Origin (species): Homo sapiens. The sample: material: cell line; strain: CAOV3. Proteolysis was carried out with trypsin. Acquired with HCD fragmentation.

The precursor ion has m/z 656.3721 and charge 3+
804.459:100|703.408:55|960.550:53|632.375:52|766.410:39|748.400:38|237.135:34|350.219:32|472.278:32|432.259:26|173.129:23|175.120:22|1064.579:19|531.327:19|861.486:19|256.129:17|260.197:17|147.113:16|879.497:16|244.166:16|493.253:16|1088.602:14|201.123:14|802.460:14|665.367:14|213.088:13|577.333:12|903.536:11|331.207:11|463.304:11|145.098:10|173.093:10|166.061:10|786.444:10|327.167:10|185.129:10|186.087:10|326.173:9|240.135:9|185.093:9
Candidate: VHLLSDTIQGVTATVTGVR
Match probability: 99%
Next best: none close
Modified residues: none
Calculated monoisotopic mass: 1966.0847 Da
Precursor mass error: +4.9 ppm
Measured neutral mass: 1966.094 Da
What each peak is:
804.459:100 = y8|703.408:55 = y7|960.550:53 = y10|632.375:52 = y6|766.410:39 = b7|748.400:38 = b7-H2O|237.135:34 = b2|350.219:32 = b3|472.278:32 = ?|432.259:26 = y4|173.129:23 = int LS-CO|175.120:22 = y1|1064.579:19 = b10|531.327:19 = y5|861.486:19 = b8-H2O|256.129:17 = ?|260.197:17 = ?|147.113:16 = ?|879.497:16 = b8|244.166:16 = ?|493.253:16 = ?|1088.602:14 = y11|201.123:14 = int LS|802.460:14 = ?|665.367:14 = b6|213.088:13 = ?|577.333:12 = ?|903.536:11 = y9|331.207:11 = y3|463.304:11 = b4|145.098:10 = int TA-CO|173.093:10 = int TA|166.061:10 = ?|786.444:10 = y8-H2O|327.167:10 = ?|185.129:10 = ?|186.087:10 = int QG|326.173:9 = ?|240.135:9 = ?|185.093:9 = ?